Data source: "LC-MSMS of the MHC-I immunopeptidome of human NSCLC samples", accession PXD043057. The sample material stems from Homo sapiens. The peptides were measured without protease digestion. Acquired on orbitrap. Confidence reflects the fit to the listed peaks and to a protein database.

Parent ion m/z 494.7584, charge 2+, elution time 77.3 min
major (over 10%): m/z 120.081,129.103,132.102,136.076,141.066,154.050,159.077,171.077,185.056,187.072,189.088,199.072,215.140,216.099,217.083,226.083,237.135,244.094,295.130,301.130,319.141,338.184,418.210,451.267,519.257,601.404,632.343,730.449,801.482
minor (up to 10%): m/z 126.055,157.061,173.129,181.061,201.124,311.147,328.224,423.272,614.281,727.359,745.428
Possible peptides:
  NEILTVHY (prob. 0.99)
Molecular formula: C45H69N11O14; Monoisotopic mass: 987.5025 Da; Matched intensity: 45%; Bond coverage: 5 of 7; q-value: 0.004; Protein match: Endoplasmic reticulum metallopeptidase 1 (ERMP1, Q7Z2K6); Residues: 132-139; Stretches of unproven order: N1-E2, H7-Y8
Explained peaks:
319.141,y2
418.210,y3
519.257,y4
632.343,y5
745.428,y6
244.094,b2
301.130,y2-H2O
226.083,b2-H2O
216.099,a2
328.224,int ILT
338.184,int TVH
451.267,int LTVH
136.076,imm Y